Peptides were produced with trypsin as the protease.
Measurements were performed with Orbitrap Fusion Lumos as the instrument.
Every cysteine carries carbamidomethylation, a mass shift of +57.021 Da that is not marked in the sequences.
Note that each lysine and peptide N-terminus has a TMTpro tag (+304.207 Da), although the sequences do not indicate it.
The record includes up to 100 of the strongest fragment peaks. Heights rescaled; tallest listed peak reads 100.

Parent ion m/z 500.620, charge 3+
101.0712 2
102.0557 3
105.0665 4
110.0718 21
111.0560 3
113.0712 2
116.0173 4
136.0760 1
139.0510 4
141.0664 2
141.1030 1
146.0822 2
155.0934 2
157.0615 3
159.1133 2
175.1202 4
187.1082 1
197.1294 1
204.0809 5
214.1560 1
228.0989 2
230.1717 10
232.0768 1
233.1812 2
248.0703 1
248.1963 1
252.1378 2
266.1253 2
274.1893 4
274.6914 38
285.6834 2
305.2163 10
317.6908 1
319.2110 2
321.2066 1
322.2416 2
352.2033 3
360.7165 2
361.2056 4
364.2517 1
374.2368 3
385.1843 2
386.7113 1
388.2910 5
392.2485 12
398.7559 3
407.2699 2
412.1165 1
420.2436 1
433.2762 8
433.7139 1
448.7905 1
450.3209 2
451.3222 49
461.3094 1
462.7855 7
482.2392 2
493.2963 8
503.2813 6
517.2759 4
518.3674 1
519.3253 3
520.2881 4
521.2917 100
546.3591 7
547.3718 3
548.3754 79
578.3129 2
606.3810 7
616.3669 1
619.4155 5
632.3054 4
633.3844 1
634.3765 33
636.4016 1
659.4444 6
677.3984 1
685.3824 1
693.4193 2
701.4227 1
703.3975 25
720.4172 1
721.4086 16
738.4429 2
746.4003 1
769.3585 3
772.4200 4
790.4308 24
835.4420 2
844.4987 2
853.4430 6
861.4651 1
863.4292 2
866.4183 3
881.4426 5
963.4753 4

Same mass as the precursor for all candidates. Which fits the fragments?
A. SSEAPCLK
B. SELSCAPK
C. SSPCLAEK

B (SELSCAPK). Series b and y, matched ions: 2 for A, 9 for B and 2 for C.

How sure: 99%
Matched peaks:
451.3222,y1 +K
548.3754,y2 +P
274.6914,y2++
619.4155,y3 +A
392.2485,b1 +S
521.2917,b2 +E
634.3765,b3 +L
721.4086,b4 +S
881.4426,b5 +C
503.2813,b2-H2O
616.3669,b3-H2O
703.3975,b4-H2O
863.4292,b5-H2O
364.2517,a1
493.2963,a2
606.3810,a3
853.4430,a5
204.0809,CA-CO internal
232.0768,CA internal
248.0703,SC internal
102.0557,imm(E)
305.2163,intact tag
Likely co-fragmented peptide: QLLHQLPPHDNEVR, 4+, precursor 500.78. Ions: y1 175.1202, y2 274.1893, y4 517.2759, b2 546.3591, y5 632.3054, b3 659.4444, y6 769.3585, y7 866.4183, y8 963.4753